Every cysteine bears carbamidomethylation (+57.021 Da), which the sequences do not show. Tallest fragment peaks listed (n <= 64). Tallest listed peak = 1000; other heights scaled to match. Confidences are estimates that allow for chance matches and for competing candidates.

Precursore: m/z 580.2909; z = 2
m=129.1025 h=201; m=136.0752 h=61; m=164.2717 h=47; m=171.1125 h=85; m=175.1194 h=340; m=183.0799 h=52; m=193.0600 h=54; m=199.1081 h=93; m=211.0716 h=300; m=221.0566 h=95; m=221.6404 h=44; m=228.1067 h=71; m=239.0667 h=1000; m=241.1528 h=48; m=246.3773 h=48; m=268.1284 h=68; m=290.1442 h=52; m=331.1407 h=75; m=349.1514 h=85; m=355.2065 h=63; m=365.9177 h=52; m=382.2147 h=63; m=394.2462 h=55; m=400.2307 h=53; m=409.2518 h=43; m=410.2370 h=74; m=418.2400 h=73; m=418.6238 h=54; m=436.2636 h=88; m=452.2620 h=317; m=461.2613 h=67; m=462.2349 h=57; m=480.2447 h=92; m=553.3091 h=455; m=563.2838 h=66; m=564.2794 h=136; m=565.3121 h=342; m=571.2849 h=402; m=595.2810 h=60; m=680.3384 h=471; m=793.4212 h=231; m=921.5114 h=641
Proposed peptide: SEKLDFKDR with a sodium ion in place of a proton (+21.982 Da); the site is not settled (prob. 90%)
Protein's organism: Homo sapiens; Observed mass: 1158.567 Da
Interpreted peaks:
b2	239.07
y7	921.51
y5	680.34
precursor-H2O 2+	571.28
y4	565.31
y1	175.12
y7-H2O 2+	452.26
a2	211.07
y6	793.42
b2-H2O	221.06
b4	480.24
b3-H2O	349.15
y3	418.24
y7 2+	461.26
b5	595.28
b4-H2O	462.23
y3-H2O	400.23
y2	290.14

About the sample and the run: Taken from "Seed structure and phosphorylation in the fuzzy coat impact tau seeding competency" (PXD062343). The analysed material came from Homo sapiens. Conditions of this sample: treatment: GSK3 beta kinase. The peptides come from proteins digested with trypsin. Instrument and fragmentation method: Orbitrap Exploris 480, HCD.